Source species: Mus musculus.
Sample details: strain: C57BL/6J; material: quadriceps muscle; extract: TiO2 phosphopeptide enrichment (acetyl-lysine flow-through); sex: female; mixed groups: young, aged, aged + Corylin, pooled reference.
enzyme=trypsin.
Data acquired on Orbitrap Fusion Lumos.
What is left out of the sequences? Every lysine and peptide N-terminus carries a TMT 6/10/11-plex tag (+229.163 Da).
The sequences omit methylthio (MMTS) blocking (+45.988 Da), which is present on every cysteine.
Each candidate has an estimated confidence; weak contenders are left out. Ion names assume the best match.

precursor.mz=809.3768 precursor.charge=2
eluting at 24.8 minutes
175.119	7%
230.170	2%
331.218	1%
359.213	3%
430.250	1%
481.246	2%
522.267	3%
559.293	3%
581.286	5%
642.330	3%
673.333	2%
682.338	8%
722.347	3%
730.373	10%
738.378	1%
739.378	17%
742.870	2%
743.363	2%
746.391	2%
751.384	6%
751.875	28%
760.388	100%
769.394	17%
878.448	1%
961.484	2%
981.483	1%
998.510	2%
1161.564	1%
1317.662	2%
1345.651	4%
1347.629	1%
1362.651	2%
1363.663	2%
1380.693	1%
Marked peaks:
- y1 +R, 175.119
- y4 +FAE, 522.267
- y6 +AE, 722.347
- y7 +R, 878.448
- b1 +E, 359.213
- b2 +A, 430.250
- b3 +E, 559.293
- y8-H3PO4, 961.484
- y8-H3PO4++, 481.246
- y10-H3PO4, 1161.564
- y10-H3PO4++, 581.286
- b4-H3PO4, 642.330
- b7-H3PO4, 998.510
- b10-H3PO4, 1345.651
- b10-H3PO4++, 673.333
- a1, 331.218
- parent-H3PO4++, 760.388
- cleaved tag, 230.170
Candidates, best first:
* EAET(+79.97)RAEFAER: secure, 99%
Modifications: phosphorylation on T4; Molecular formula: C62[13C]4H106N18[15N]O26P; Mass error: -0.5 ppm; Intensity explained: 59%; Bond coverage: 7 of 10; Neutral mass: 1616.739 Da; Order taken from the database: A6-E7, F8-E10